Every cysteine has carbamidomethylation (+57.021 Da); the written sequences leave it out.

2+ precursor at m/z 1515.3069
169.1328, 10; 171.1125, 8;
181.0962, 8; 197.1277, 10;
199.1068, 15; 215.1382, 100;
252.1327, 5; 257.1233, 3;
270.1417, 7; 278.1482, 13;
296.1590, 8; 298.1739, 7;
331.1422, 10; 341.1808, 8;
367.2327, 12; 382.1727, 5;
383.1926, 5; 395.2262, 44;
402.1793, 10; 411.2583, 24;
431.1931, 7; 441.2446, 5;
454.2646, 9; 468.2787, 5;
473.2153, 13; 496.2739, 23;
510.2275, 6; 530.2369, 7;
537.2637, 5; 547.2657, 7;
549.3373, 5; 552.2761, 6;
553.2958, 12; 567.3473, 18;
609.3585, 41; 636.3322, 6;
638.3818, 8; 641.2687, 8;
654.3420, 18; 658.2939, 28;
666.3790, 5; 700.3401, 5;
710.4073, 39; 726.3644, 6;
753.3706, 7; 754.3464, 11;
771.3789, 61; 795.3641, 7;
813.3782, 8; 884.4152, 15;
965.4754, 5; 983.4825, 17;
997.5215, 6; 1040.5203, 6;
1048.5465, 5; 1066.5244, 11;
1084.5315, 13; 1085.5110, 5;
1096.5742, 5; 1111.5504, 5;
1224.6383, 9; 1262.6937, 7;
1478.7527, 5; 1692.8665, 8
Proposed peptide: AMQAAGQIPATALLPTMTPDGLAVTPTPVPV (secure, 99%)
Modified residues: none
Chemical formula: C135H225N33O41S2
Calculated mass: 3028.5977 Da
Precursor mass error: +0.5 ppm
Matched intensity: 71%
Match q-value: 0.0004
Organism: Homo sapiens
Specificity: one end was not made by the enzyme
Identified fragments: 171.11 (internal GL), 181.10 (internal PT-H2O), 197.13 (y2-H2O), 199.11 (internal PT), 215.14 (y2), 252.13 (internal PAT-H2O), 257.12 (internal AGQ), 270.14 (internal PAT), 278.15 (internal PTP-H2O), 296.16 (internal PTP), 298.17 (internal VTP), 331.14 (b3), 341.18 (internal PATA), 383.19 (internal PDGL), 395.23 (internal PTPV), 402.18 (b4), 411.26 (y4), 431.19 (internal PTMT), 454.26 (internal PATAL), 473.22 (b5), 530.24 (b6), 553.30 (internal PDGLAV), 567.35 (internal PATALL), 609.36 (y6), 641.27 (b7-NH3), 658.29 (b7), 710.41 (y7), 753.37 (b8-H2O), 754.35 (b8-NH3), 771.38 (b8), 1040.52 (b11), 1111.55 (b12), 1224.64 (b13), 1262.69 (y13), 1692.87 (y17)

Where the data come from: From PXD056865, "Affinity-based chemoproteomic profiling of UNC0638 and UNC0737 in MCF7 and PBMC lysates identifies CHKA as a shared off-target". The sample was obtained from Homo sapiens. The peptides come from proteins digested with trypsin. Data acquired on Q Exactive. Fragment peaks have been charge-reduced to 1+ wherever their charge could be determined.